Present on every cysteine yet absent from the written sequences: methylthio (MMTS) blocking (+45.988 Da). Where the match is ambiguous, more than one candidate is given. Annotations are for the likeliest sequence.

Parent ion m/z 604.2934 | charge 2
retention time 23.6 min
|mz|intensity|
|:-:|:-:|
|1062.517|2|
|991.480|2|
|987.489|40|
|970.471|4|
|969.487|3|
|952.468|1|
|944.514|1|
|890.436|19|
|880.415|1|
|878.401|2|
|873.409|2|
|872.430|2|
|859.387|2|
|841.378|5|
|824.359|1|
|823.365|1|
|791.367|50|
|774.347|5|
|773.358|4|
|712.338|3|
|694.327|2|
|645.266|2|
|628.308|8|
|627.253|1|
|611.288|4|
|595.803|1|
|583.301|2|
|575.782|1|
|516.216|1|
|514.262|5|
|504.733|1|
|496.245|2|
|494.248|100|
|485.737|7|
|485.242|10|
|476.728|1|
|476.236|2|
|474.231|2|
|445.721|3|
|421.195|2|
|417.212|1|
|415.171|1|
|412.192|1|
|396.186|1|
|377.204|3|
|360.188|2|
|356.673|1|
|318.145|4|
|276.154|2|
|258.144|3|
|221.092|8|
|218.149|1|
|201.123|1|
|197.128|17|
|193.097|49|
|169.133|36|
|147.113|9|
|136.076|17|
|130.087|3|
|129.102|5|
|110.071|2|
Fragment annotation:
147.113,y1 +K
276.154,y2 +E
377.204,y3 +T
514.262,y4 +H
628.308,y5 +N
791.367,y6 +Y
396.186,y6^2+
890.436,y7 +V
445.721,y7^2+
987.489,y8 +P
494.248,y8^2+
575.782,y9^2+ +Y
221.092,b2 +GY
318.145,b3 +P
417.212,b4 +V
129.102,y1-H2O
130.087,y1-NH3
258.144,y2-H2O
773.358,y6-H2O
774.347,y6-NH3
872.430,y7-H2O
873.409,y7-NH3
969.487,y8-H2O
970.471,y8-NH3
485.242,y8-H2O^2+
485.737,y8-NH3^2+
193.097,a2
169.133,PV-CO internal
197.128,PV internal
415.171,YNH internal
474.231,PVYN internal
712.338,PVYNHT internal
110.071,imm. H
136.076,imm. Y
Call: GYPVYNHTEK, 99%
Modified residues: none; Chemical formula: C55H78N14O17; Theoretical neutral mass: 1206.5669 Da; Explained intensity: 90%; Cleavages seen: 9 of 9; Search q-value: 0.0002; Precursor neutral mass: 1206.572 Da

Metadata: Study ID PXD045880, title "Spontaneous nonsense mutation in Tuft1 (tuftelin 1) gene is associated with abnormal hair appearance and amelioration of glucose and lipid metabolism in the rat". Species: Rattus norvegicus. Recorded for this sample: strain: BXH6 recombinant inbred; material: liver; genotype: wild type. Protease: trypsin. Fragmentation was carried out by HCD, with Orbitrap Exploris 480 as the instrument.